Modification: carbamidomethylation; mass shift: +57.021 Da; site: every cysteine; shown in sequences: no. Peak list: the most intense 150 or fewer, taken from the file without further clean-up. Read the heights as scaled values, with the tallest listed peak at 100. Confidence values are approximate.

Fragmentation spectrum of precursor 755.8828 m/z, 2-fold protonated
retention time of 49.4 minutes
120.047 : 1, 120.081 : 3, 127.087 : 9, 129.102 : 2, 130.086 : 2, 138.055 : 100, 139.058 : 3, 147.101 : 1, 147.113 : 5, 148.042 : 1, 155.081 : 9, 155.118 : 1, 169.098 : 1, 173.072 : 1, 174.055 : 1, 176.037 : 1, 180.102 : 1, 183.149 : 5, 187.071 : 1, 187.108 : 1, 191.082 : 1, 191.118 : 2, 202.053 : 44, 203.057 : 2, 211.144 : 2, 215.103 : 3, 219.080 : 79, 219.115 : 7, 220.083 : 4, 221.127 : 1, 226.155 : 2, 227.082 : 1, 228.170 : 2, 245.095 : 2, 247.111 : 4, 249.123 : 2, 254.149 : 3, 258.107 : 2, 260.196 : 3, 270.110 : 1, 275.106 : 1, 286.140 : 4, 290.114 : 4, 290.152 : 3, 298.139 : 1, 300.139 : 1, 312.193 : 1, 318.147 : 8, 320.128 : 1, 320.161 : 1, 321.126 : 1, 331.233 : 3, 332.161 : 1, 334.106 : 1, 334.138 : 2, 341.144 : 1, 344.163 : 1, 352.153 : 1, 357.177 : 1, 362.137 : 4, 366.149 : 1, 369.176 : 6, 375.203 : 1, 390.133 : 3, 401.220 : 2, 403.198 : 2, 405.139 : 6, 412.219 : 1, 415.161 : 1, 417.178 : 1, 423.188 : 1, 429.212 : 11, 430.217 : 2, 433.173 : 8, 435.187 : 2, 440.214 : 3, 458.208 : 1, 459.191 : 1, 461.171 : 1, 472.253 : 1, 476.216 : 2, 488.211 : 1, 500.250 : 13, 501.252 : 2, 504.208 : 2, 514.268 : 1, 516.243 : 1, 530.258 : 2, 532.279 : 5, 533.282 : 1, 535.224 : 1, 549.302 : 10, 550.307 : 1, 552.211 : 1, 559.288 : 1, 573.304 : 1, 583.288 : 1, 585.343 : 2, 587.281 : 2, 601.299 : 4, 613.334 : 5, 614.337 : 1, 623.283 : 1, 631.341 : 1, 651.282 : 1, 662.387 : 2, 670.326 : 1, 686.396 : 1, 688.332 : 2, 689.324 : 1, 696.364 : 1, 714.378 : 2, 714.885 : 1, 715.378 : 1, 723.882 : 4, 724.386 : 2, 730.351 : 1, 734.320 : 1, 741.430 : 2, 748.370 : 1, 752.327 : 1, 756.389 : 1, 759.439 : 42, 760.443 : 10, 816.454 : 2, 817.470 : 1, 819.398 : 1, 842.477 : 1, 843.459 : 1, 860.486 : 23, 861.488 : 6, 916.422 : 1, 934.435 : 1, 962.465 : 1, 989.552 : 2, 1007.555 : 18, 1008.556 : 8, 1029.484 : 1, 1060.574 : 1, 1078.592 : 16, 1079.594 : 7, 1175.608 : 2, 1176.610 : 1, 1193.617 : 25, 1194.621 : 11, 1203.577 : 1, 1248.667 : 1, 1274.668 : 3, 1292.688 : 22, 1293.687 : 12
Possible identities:
* AM[Oxidation]VDAFTPIW[Dioxidation]ALK (prob. 90%)
Modifications: oxidation on M2 and dioxidation on W10
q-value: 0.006
Neutral mass: 1509.751 Da
Order not shown by the fragments: A1-M2
Peak assignments: 147.113 y1; 260.196 y2; 331.233 y3; 549.302 y4; 662.387 y5; 759.439 y6; 860.486 y7; 1007.555 y8; 1078.592 y9; 1193.617 y10; 1292.688 y11; 219.080 b2; 318.147 b3; 433.173 b4; 504.208 b5; 651.282 b6; 752.327 b7; 962.465 b9; 129.102 y1-18; 130.086 y1-17; 532.279 y4-17; 842.477 y7-18; 843.459 y7-17; 989.552 y8-18; 1060.574 y9-18; 1175.608 y10-18; 1274.668 y11-18; 155.081 b2-64; 254.149 b3-64; 300.139 b3-18; 369.176 b4-64; 415.161 b4-18; 440.214 b5-64; 587.281 b6-64; 688.332 b7-64; 734.320 b7-18; 191.082 a2; 290.152 a3; 476.216 a5; 623.283 a6; 723.882 p-64^2; 183.149 PI-28 internal; 187.071 DA internal; 187.108 VD-28 internal; 211.144 PI internal; 215.103 VD internal; 219.115 M[Oxidation]V-28 internal; 221.127 FT-28 internal; 247.111 M[Oxidation]V internal; 249.123 FT internal; 286.140 VDA internal; 290.114 W[Dioxidation]A internal; 312.193 TPI internal; 320.161 AFT internal; 332.161 IW[Dioxidation] internal; 334.138 DAF internal; 362.137 M[Oxidation]VD internal; 403.198 IW[Dioxidation]A internal; 429.212 PIW[Dioxidation] internal; 435.187 DAFT internal; 500.250 PIW[Dioxidation]A internal; 530.258 TPIW[Dioxidation] internal; 613.334 PIW[Dioxidation]AL internal; 120.081 Imm-F; 220.083 b2 iso1; 430.217 PIW[Dioxidation] internal iso1; 501.252 PIW[Dioxidation]A internal iso1; 533.282 y4-17 iso1; 550.307 y4 iso1; 614.337 PIW[Dioxidation]AL internal iso1; 724.386 p-64^2 iso1; 760.443 y6 iso1; 861.488 y7 iso1; 1008.556 y8 iso1; 1079.594 y9 iso1; 1176.610 y10-18 iso1; 1194.621 y10 iso1; 1293.687 y11 iso1

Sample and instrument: The digesting enzyme was trypsin. Recorded with HCD fragmentation (instrument: Q Exactive HF).